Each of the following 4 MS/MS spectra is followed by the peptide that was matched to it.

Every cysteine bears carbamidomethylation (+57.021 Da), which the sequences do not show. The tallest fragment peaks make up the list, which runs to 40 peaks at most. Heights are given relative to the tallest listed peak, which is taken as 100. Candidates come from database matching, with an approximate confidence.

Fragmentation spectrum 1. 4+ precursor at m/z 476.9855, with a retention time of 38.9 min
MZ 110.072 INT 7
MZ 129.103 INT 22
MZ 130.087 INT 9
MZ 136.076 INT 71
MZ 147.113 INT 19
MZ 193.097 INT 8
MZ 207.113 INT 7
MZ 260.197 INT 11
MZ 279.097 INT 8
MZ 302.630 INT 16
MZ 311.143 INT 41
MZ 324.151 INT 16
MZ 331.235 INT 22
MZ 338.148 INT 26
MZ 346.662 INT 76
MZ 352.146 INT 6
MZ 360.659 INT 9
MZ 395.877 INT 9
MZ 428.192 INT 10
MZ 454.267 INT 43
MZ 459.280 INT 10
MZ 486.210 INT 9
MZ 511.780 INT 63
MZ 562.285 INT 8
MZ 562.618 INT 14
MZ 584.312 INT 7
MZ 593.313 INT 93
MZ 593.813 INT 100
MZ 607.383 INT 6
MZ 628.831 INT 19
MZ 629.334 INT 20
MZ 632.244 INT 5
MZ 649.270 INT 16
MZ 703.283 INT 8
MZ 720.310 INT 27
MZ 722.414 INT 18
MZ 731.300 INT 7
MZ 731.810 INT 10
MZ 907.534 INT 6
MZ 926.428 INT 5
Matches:
* GYHQYAYDGKDYIALK (0.99)
Formula: C89H125N21O26; Precursor mass error: +1.3 ppm; Measured neutral mass: 1903.913 Da
Peak annotations: 110.072: immonium H, 129.103: y1-H2O, 130.087: y1-NH3, 136.076: immonium Y, 147.113: y1, 193.097: a2, 260.197: y2, 279.097: internal-YD, 331.235: y3, 352.146: b6-NH3(2+), 360.659: b6(2+), 395.877: y10(3+), 454.267: y8(2+), 486.210: b4, 511.780: y9(2+), 562.285: y14(3+), 562.618: y14(3+) 13C, 584.312: y10-H2O(2+), 593.313: y10(2+), 593.813: y10(2+) 13C, 607.383: y5, 628.831: y11(2+), 629.334: y11(2+) 13C, 632.244: b5-NH3, 649.270: b5, 703.283: b6-NH3, 720.310: b6, 722.414: y6, 907.534: y8

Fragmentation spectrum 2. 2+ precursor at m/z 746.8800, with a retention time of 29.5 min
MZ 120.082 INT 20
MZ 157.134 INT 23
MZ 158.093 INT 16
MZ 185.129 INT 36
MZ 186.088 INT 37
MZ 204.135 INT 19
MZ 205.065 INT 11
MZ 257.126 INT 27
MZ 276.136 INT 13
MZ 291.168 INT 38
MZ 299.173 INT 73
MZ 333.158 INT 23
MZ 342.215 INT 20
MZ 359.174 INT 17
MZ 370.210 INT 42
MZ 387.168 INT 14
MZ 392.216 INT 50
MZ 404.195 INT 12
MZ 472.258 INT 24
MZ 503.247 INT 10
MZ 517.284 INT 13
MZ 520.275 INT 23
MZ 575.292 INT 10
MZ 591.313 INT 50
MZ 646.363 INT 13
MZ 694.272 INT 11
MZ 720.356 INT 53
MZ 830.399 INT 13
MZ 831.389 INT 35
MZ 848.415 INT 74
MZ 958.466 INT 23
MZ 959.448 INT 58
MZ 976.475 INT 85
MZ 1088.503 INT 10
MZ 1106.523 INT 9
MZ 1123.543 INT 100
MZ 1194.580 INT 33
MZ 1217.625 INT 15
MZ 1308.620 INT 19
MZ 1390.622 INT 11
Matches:
* LANAFQQEAQTSGK (0.99)
Formula: C63H101N19O23; Precursor mass error: +9.2 ppm; Protein: Chitotriosidase-1 (CHIT1, Q13231); Location: 162-175; Measured neutral mass: 1491.745 Da
Peak annotations: 120.082: immonium F, 157.134: a2, 158.093: internal-AN-CO, 185.129: b2, 186.088: internal-AN, 204.135: y2, 257.126: internal-QQ, 276.136: internal-FQ, 291.168: y3, 299.173: b3, 333.158: internal-NAF, 342.215: a4, 370.210: b4, 392.216: y4, 404.195: internal-FQQ, 503.247: y5-NH3, 517.284: b5, 520.275: y5, 591.313: y6, 720.356: y7, 830.399: y8-H2O, 831.389: y8-NH3, 848.415: y8, 958.466: y9-H2O, 959.448: y9-NH3, 976.475: y9, 1106.523: y10-NH3, 1123.543: y10, 1194.580: y11, 1308.620: y12

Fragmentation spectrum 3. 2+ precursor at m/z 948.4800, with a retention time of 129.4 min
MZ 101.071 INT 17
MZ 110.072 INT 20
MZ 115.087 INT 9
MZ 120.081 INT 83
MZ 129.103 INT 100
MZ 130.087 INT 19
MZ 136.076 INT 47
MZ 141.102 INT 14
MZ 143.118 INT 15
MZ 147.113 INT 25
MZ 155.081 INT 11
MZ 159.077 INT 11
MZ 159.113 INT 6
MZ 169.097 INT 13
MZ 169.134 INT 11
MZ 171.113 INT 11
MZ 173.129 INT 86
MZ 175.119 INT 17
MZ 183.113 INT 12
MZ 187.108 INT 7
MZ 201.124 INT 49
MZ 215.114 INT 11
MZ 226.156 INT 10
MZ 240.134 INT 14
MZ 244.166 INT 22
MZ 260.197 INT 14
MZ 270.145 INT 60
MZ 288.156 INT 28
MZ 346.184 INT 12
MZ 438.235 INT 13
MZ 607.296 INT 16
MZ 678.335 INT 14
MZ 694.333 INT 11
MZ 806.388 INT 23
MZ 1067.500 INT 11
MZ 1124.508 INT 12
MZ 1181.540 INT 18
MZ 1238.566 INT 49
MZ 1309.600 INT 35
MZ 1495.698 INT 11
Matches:
* SISISVAGGGGGFGAAGGFGGRG (0.90)
Formula: C81H126N26O27; Precursor mass error: +8.9 ppm; Protein: Keratin, type II cytoskeletal 2 epidermal (KRT2, P35908); Location: 71-93; Measured neutral mass: 1894.945 Da
Peak annotations: 120.081: immonium F, 143.118: internal-VA-CO, 159.113: internal-SV-CO, 169.097: internal-SV-H2O, 171.113: internal-VA, 173.129: a2, 183.113: b2-H2O, 187.108: internal-SV, 201.124: b2, 215.114: y2-NH3, 270.145: b3-H2O, 288.156: b3, 346.184: y4, 607.296: y7, 678.335: y8, 806.388: y10, 1067.500: y13, 1124.508: y14, 1181.540: y15, 1238.566: y16, 1309.600: y17, 1495.698: y19

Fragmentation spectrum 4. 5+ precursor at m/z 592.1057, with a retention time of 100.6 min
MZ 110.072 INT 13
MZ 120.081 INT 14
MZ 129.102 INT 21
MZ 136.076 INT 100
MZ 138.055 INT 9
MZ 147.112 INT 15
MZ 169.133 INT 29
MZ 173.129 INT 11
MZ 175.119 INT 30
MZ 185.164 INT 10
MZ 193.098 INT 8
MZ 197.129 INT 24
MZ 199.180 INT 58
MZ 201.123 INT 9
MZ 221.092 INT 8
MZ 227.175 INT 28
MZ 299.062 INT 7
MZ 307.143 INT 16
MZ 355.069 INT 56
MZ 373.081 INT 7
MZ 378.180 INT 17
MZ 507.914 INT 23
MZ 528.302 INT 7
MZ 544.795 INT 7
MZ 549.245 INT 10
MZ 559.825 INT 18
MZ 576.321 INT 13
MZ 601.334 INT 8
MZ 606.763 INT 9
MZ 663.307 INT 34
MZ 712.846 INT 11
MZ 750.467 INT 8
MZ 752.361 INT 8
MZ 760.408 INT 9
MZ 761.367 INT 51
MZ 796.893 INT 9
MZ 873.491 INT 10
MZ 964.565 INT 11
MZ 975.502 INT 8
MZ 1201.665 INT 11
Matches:
* IILNHPGQISAGYAPVLDCHTAHIACK (0.90)
Formula: C130H206N38O37S2; Precursor mass error: +2.5 ppm; Protein: Elongation factor 1-alpha 1 (EEF1A1, P68104); Location: 345-371; Measured neutral mass: 2955.492 Da
Peak annotations: 110.072: immonium H, 129.102: y1-H2O, 136.076: immonium Y, 147.112: y1, 169.133: internal-PV-CO, 173.129: internal-IS-CO, 193.098: internal-GY-CO, 197.129: internal-PV, 199.180: a2, 201.123: internal-IS, 221.092: internal-GY, 227.175: b2, 307.143: y2, 378.180: y3, 507.914: y13(3+), 528.302: b10-H2O(2+), 601.334: b12(2+), 606.763: y10(2+), 663.307: y11(2+), 712.846: y12(2+), 752.361: y13-H2O(2+), 761.367: y13(2+), 796.893: y14(2+), 873.491: b8, 1201.665: b12

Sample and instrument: Origin (species): Homo sapiens. For these spectra the fragmentation method was HCD.